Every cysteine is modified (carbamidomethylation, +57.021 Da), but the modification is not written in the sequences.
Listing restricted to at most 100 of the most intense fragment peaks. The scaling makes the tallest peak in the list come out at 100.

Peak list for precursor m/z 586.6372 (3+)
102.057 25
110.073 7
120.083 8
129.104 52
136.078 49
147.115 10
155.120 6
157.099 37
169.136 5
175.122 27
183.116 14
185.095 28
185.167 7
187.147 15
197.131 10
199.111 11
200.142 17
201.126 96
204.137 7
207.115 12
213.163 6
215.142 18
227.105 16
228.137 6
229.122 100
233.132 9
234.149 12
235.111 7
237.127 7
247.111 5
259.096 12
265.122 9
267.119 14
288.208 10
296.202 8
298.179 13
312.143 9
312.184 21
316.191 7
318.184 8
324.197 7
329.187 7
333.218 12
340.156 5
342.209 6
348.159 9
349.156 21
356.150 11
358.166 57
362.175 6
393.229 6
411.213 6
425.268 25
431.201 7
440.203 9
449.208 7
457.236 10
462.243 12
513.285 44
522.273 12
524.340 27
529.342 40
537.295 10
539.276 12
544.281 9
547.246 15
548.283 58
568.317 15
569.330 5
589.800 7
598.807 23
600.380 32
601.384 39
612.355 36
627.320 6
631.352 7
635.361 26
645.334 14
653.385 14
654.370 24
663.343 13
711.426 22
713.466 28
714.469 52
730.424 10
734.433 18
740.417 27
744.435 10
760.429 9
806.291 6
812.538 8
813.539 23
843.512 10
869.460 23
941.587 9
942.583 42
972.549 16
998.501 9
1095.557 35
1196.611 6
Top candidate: SPYTLTPEESEVIHR
Estimated probability: 99%
Modifications: none; Calculated mass: 1756.8632 Da; Explained intensity: 31%; From protein: Fructose-1,6-bisphosphatase class 3 (fbp, A0A2X0R7D9); Protein's organism: Brochothrix thermosphacta; Neutral mass: 1756.890 Da; Stretches of unproven order: S1-P2
Matched peaks: 102.057 is Imm-E | 110.073 is Imm-H | 136.078 is Imm-Y | 157.099 is a2 | 175.122 is y1 | 185.095 is b2 | 298.179 is int. TLT-18 | 312.184 is y2 | 316.191 is int. TLT | 324.197 is int. EVI-18 | 342.209 is int. EVI | 348.159 is b3 | 356.150 is int. PEE | 362.175 is int. PYT | 425.268 is y3 | 431.201 is b4-18 | 449.208 is b4 | 524.340 is y4 | 539.276 is y9-18^2 | 544.281 is b5-18 | 548.283 is y9^2 | 589.800 is y10-18^2 | 598.807 is y10^2 | 645.334 is b6-18 | 653.385 is y5 | 663.343 is b6 | 740.417 is y6 | 869.460 is y7 | 998.501 is y8 | 1095.557 is y9 | 1196.611 is y10
Likely co-fragmented peptide: VEEVIAPVVSK [z=2] - 147.115 is y1 | 229.122 is b2 | 234.149 is y2 | 333.218 is y3 | 358.166 is b3 | 457.236 is b4 | 529.342 is y5 | 600.380 is y6 | 713.466 is y7 | 812.538 is y8

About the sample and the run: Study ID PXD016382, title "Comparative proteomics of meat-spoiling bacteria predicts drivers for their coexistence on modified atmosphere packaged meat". Conditions of this sample: material: bacterial cells; medium: meat simulation medium; time: exponential growth phase. For digestion, trypsin was used. Peptides were fragmented with HCD and the spectra were recorded on Q Exactive HF-X.